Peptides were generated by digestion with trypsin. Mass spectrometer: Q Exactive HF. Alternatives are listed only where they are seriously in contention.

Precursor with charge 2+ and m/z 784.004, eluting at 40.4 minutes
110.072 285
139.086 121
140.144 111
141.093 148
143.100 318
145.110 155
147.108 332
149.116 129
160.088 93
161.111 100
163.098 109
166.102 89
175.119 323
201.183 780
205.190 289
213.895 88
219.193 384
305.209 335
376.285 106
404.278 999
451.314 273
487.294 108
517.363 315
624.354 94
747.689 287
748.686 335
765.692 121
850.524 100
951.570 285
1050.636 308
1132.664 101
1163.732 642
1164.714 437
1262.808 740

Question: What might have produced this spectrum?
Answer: [iTRAQ8plex]-VLVTLLHALQR (prob. 0.99)

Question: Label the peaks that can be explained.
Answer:
* 175.119 = y1
* 487.294 = y4
* 624.354 = y5
* 850.524 = y7
* 951.570 = y8
* 1050.636 = y9
* 1163.732 = y10
* 404.278 = b1
* 517.363 = b2
* 376.285 = a1
* 110.072 = immonium H
* 305.209 = whole tag

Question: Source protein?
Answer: Acetyl-CoA acetyltransferase 2 (A0A3Q1FZF1), residues 360 to 370; number of other genes with the same peptide: 1.

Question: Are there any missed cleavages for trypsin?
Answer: Missed cleavages: none.

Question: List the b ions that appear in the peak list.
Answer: b1 and b2.